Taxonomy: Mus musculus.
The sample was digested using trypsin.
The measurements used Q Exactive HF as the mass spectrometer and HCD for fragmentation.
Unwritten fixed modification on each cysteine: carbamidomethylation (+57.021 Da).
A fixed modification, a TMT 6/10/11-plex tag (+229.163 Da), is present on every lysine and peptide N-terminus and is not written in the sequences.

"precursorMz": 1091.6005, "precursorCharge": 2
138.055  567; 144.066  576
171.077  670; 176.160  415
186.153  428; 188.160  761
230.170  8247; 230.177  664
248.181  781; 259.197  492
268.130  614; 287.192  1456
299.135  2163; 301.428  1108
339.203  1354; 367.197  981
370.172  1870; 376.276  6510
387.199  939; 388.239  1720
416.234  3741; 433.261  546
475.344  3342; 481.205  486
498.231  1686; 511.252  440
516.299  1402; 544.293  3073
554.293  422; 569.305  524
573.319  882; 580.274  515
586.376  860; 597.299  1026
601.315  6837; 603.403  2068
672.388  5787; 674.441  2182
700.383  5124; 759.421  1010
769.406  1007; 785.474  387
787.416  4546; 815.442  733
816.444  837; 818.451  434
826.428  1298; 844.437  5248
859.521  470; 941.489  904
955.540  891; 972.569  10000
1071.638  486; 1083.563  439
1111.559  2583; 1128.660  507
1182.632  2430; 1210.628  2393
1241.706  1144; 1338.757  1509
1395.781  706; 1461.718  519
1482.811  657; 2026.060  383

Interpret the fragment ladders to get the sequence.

Neutral mass 2181.186 Da (precursor m/z 1091.6005, 2+).

y ladder, read from the C-terminal end, beginning with water plus a proton (19.018):
y1 376.276: +357.258 = K(+229.16)
y2 475.344: +99.068 = V
y3 603.403: +128.059 = Q
y4 674.441: +71.038 = A
y6 859.521: +185.080 = possibly A + N, or G + Q
y7 972.569: +113.048 = P(+15.99)
y8 1071.638: +99.069 = V
y9 1128.660: +57.022 = G
y10 1241.706: +113.046 = P(+15.99)
y11 1338.757: +97.051 = P
y12 1395.781: +57.024 = G
y13 1482.811: +87.030 = S
Remainder from the last y ion to MH+: 699.38 = a gap (residues unknown)

The b-ion series, read from the N-terminus, with a start of 1.007 (one proton):
b1 287.192: +286.185 = G with the terminal +229.16
b2 416.234: +129.042 = E
b3 544.293: +128.059 = Q
b4 601.315: +57.022 = G
b5 700.383: +99.068 = V
b6 787.416: +87.033 = S
b7 844.437: +57.021 = G
b8 941.489: +97.052 = P
b? 1111.559: +170.070 = a gap (residues unknown)
b? 1210.628: +99.069 = V

Partial sequence: GEQGVSGPP(ox)GVP(ox)[gap 185.080]AQVK.

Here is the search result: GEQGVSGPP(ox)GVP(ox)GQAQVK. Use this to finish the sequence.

GQ weighs 185.080, for the gap of 185.080.
Whole peptide: calculated 2181.180 Da, measured 2181.186.

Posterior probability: 0.90
Annotated peaks: y7+ at 972.569 | intact tag at 230.170 | b4+ at 601.315 | y1+ at 376.276 | a5+ at 672.388 | b7+ at 844.437 | b5+ at 700.383 | b6+ at 787.416 | b2+ at 416.234 | y2+ at 475.344 | b3+ at 544.293 | b10+ at 1111.559 | a11+ at 1182.632 | b11+ at 1210.628 | y4+ at 674.441 | internal P(ox)GQ at 299.135 | y3+ at 603.403 | internal P(ox)GQA at 370.172 | a2+ at 388.239 | internal P(ox)GQAQ at 498.231 | y11+ at 1338.757 | b1+ at 287.192 | a3+ at 516.299 | b7-H2O+ at 826.428 | y10+ at 1241.706 | internal P(ox)GQAQV at 597.299 | a6+ at 759.421 | b6-H2O+ at 769.406 | internal PP(ox)GV at 367.197 | b8+ at 941.489 | y7-NH3+ at 955.540 | a4+ at 573.319 | y3-NH3+ at 586.376 | a7+ at 816.444 | y12+ at 1395.781 | internal P(ox)G at 171.077 | y13+ at 1482.811 | internal GPP(ox) at 268.130 | y9+ at 1128.660 | a1+ at 259.197 | y8+ at 1071.638 | y6+ at 859.521 | a10+ at 1083.563 | y5-NH3+ at 785.474